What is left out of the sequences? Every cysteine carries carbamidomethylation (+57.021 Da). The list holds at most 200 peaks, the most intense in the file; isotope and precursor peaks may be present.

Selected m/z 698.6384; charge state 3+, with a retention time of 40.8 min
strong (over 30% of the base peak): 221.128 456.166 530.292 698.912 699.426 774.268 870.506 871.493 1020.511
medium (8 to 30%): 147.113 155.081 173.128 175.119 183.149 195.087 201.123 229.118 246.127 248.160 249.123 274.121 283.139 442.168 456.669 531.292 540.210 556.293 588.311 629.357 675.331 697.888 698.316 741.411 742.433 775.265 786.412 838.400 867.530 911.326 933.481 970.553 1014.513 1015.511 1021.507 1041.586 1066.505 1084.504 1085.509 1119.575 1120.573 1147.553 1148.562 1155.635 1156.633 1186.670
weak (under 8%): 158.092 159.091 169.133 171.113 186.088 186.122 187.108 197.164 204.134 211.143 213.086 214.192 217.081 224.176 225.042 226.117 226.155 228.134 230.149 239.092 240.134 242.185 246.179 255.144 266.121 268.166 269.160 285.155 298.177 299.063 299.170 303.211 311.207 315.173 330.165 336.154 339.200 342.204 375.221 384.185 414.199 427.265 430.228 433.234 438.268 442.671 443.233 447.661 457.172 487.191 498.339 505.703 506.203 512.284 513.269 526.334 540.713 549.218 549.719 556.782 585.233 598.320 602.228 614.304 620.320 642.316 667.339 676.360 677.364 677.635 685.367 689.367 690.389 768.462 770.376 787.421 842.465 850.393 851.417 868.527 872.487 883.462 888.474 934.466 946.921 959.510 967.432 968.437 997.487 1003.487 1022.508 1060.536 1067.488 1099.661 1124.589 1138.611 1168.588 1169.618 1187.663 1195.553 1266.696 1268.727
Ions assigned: 158.092 -> y1-NH3 | 175.119 -> y1 | 195.087 -> b2 | 443.233 -> y4-CH4SO | 456.166 -> b8^2+ | 456.669 -> b8^2+ isotope | 457.172 -> b8^2+ 2nd isotope | 487.191 -> b4 | 505.703 -> b9^2+ | 506.203 -> b9^2+ isotope | 540.210 -> b10-H2O^2+ | 540.713 -> b10-H2O^2+ isotope | 549.218 -> b10^2+ | 549.719 -> b10^2+ isotope | 602.228 -> b5 | 620.320 -> y5 | 774.268 -> b7 | 775.265 -> b7 isotope | 786.412 -> y7-CH4SO | 787.421 -> y7-CH4SO isotope | 911.326 -> b8 | 933.481 -> y8-CH4SO | 997.487 -> y8 | 1020.511 -> y9-CH4SO | 1021.507 -> y9-CH4SO isotope | 1022.508 -> y9-CH4SO 2nd isotope | 1066.505 -> y9-H2O | 1067.488 -> y9-NH3 | 1084.504 -> y9 | 1085.509 -> y9 isotope | 1119.575 -> y10-CH4SO | 1120.573 -> y10-CH4SO isotope
Putative peptide: HGYEDGDHVSFTEIQGM[+15.9949]R
Confidence: 0.99
Explained intensity: 28%
Organism: Dreissena polymorpha
Neutral mass: 2092.893 Da
Residues the ladder does not order: H1-G2, Y3-E4, G6-D7, F11-E13, I14-M17
Probably mixed in: KINAVELVPGQTK/2 at m/z 698.91, with 147.113 -> y1 | 242.185 -> b2 | 248.160 -> y2 | 427.265 -> b4 | 526.334 -> b5 | 530.292 -> y5 | 629.357 -> y6 | 768.462 -> b7 | 867.530 -> b8 | 871.493 -> y8 | 970.553 -> y9 | 1041.586 -> y10 | 1155.635 -> y11 | 1268.727 -> y12

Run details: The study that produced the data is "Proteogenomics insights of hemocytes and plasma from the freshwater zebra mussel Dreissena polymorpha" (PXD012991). Origin (species): Dreissena polymorpha. Proteins were proteolysed with trypsin. The measurements were made on Q Exactive.